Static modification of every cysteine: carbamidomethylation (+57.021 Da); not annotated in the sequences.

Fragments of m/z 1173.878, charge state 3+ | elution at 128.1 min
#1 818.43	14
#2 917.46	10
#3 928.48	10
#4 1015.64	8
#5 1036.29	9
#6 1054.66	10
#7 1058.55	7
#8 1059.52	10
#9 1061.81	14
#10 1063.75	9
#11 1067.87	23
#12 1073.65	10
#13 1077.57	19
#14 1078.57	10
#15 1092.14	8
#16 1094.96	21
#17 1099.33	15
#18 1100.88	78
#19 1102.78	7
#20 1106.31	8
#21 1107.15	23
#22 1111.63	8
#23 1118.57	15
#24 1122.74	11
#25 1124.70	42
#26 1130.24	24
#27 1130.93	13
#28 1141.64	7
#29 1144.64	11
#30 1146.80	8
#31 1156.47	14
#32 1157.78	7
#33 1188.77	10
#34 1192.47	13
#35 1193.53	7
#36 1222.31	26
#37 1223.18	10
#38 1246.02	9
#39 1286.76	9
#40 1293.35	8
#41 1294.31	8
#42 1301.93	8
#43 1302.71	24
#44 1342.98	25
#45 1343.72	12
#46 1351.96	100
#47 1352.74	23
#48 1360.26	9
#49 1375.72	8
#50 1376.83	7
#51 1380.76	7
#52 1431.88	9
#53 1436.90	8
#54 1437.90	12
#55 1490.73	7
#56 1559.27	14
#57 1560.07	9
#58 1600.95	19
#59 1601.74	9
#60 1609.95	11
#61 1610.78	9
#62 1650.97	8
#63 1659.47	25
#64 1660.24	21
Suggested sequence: SQQQADGSFQDPCPVLDRSMQGGLVGNDETVAL (confidence 90%)
Formula: C145H231N43O55S2; Calculated monoisotopic mass: 3518.6042 Da; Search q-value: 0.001; Order not shown by the fragments: S1-D6, G7-Q10, P12-C13, P14-R18, S19-M20, G26-E29, A32-L33
Assignments: y8+ 818.43 | y9+ 917.46 | b18++ 1015.64 | y20++ 1036.29 | b10+ 1077.57 | b10+ isotope 1078.57 | b20++ 1124.70 | y12+ 1144.64 | b21++ 1188.77 | b11+ 1192.47 | b11+ isotope 1193.53 | y23++ 1222.31 | b23++ 1246.02 | b25++ 1351.96 | y27++ 1431.88 | y15+ 1490.73 | b29++ 1559.27 | b30-H2O++ 1600.95 | b30++ 1609.95 | b31++ 1659.47

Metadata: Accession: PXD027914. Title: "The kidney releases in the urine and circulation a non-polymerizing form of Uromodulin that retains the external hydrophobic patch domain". Species of origin: Homo sapiens. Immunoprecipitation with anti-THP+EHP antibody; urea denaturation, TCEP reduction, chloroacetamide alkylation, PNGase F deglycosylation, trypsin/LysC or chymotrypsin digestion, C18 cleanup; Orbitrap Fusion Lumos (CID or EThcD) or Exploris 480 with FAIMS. Conditions of this sample: method: Orbitrap Fusion Lumos, chymotrypsin digest, CID. Proteins were cut into peptides with chymotrypsin. Fragmentation used: CID. Low-resolution MS/MS; allow 0.5 m/z on fragment masses.